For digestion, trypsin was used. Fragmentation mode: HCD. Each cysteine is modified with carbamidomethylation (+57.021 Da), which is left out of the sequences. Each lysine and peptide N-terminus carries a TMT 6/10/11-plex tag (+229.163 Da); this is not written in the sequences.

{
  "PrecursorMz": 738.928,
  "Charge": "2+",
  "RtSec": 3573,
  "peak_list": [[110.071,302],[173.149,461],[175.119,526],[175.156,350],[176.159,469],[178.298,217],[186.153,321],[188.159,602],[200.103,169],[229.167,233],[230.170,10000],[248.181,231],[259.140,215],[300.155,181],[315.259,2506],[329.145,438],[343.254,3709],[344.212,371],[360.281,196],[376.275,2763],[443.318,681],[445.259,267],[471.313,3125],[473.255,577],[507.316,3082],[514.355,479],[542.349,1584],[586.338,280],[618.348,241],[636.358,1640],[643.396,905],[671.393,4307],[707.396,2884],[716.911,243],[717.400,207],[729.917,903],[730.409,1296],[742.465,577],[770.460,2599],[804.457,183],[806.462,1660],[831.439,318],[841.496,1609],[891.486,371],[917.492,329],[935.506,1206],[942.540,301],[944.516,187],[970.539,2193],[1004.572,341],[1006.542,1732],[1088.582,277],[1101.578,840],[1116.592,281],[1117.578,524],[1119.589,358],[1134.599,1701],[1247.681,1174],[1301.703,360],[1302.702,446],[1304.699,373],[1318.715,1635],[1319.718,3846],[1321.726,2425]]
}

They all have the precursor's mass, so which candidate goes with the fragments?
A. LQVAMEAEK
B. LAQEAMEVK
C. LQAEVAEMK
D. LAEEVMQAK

Candidate C. Ion matches (b and y): 6 for A, 8 for B, 16 for C and 4 for D.

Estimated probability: 0.99
Labelled peaks:
200.103	QA internal
230.170	cleaved tag
300.155	AEV internal
315.259	a1
329.145	QAE internal
343.254	b1
376.275	y1
443.318	a2
471.313	b2
507.316	y2
514.355	a3
542.349	b3
618.348	y3-H2O
636.358	y3
643.396	a4
671.393	b4
707.396	y4
729.917	p-H2O 2+
730.409	p-NH3 2+
742.465	a5
770.460	b5
806.462	y5
841.496	b6
917.492	y6-H2O
935.506	y6
942.540	a7
970.539	b7
1006.542	y7
1101.578	b8
1116.592	y8-H2O
1117.578	y8-NH3
1134.599	y8